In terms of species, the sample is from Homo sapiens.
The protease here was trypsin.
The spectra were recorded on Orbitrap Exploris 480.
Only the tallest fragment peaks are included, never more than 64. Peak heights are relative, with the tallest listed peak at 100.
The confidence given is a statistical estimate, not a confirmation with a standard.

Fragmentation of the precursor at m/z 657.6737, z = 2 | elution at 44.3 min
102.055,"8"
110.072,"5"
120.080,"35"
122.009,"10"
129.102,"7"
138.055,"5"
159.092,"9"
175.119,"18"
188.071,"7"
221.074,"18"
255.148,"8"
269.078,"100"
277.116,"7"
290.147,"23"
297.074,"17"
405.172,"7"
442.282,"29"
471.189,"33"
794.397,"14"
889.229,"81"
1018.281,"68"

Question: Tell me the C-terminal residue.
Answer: Arginine, R.

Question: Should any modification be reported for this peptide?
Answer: Yes, specifically methylthio (MMTS) blocking on C1, methylthio (MMTS) blocking on C5 and methylthio (MMTS) blocking on C7.

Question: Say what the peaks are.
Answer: 175.119 -> y1+, 290.147 -> y2+, 405.172 -> y3+, 889.229 -> y7+, 1018.281 -> y8+, 297.074 -> b2+, 122.009 -> a1+, 269.078 -> a2+, 277.116 -> internal-FE, 102.055 -> imm. E, 120.080 -> imm. F

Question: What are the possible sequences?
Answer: C[Methylthio]FEGC[Methylthio]EC[Methylthio]DDR (99%)

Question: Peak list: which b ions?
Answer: b2.

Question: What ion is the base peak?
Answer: m/z 269.078 is a2+: the first 2 residues (CF), charge 1+, minus CO.